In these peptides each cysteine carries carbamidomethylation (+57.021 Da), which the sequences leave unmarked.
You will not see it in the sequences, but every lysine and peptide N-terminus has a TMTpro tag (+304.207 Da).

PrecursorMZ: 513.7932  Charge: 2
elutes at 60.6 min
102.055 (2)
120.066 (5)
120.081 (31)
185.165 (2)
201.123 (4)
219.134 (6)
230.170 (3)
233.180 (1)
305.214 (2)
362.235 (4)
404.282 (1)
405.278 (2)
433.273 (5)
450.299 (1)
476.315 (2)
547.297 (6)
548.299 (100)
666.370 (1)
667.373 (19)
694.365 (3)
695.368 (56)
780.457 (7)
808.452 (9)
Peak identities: y_1 +T 120.066; y_2 +V 219.134; b_1 +G 362.235; b_2 +A 433.273; b_3 +D 548.299; b_4 +F 695.368; b_5 +L 808.452; y_1-H2O 102.055; y_2-H2O 201.123; a_2 405.278; a_4 667.373; a_5 780.457; Imm-F 120.081; cleaved tag 305.214
Potential peptides: {"GADFLVT": "99%"}
Monoisotopic mass: 1025.5718 Da
Error: +0.0 ppm
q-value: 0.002
Source protein: Pyruvate kinase PKM (PKM, P14618)
Protein's organism: Homo sapiens
Peptide ends: one end was not made by the enzyme

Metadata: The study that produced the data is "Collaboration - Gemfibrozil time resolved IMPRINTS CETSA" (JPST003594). The biological source of the sample is Homo sapiens. Experimental condition: strain: PC3; fraction: 7. For digestion, trypsin was used. Fragmentation by HCD; spectra measured on Q Exactive.